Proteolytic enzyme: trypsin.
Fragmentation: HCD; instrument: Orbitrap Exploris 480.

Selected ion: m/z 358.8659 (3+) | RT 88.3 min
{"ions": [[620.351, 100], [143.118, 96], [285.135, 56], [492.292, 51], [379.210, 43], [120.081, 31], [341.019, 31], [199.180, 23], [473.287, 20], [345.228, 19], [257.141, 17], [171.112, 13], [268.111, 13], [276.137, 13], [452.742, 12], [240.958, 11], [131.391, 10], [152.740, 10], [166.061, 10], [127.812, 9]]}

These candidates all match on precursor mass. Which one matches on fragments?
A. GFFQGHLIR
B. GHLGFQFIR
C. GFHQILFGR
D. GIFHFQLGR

It's D: GIFHFQLGR.

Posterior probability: 99%
Peak annotations: 120.081 is immonium F, 143.118 is a2, 171.112 is b2, 257.141 is int FH-CO, 276.137 is int FQ, 285.135 is int FH, 345.228 is y3, 379.210 is y6^2, 452.742 is y7^2, 473.287 is y4, 620.351 is y5